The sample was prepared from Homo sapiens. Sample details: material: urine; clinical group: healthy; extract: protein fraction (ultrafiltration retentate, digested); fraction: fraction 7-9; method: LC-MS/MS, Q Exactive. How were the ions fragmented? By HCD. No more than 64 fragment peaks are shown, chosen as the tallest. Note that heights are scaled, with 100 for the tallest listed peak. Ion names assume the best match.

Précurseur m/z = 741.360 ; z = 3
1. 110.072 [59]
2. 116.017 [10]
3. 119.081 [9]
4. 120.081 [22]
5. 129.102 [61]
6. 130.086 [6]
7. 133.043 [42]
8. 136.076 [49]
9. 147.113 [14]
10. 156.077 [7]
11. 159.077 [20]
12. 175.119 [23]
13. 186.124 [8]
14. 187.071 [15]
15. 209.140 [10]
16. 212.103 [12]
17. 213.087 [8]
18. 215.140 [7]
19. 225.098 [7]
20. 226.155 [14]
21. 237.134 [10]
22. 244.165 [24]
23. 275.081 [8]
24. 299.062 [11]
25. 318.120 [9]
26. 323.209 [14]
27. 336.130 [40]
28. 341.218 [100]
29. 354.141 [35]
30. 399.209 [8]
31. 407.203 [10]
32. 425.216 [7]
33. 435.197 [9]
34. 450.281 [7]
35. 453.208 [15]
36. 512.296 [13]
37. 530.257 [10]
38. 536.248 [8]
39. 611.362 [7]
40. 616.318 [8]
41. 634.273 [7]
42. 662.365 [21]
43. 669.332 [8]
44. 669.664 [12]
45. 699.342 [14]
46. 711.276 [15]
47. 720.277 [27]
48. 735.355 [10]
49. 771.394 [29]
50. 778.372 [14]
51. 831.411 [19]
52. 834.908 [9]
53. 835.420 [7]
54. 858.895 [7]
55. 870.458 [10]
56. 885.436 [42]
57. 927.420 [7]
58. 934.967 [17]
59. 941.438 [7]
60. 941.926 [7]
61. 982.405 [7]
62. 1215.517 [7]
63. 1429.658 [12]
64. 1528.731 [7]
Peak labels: y1 147.113 | y2 244.165 | y3 341.218 | y11++ 699.342 | y13++ 778.372 | y14++ 834.908 | y15++ 885.436 | y16++ 934.967 | y17+++ 669.332 | b3 354.141 | b4 453.208 | b16++ 941.438 | y1-H2O 129.102 | y1-NH3 130.086 | y2-H2O 226.155 | y3-H2O 323.209 | b3-H2O 336.130 | b4-H2O 435.197 | b5-H2O 536.248 | b15-H2O++ 858.895 | a4 425.216 | precursor-H2O+++ 735.355 | internal AS 159.077 | internal HV-CO 209.140 | internal TL 215.140 | internal SH 225.098 | internal HV 237.134 | imm H 110.072 | imm F 120.081 | imm C(cam) 133.043 | y17+++ M+1 669.664
Matches:
  ESHVTLASPEETRC(+57.02)HFPPK 0.90
Modified residues: carbamidomethylation on C14
Elemental formula: C96H148N28O31S
Theoretical neutral mass: 2221.0586 Da
Matched intensity: 62%
Source protein: Vasorin (VASN, Q6EMK4)
Neutral mass: 2221.058 Da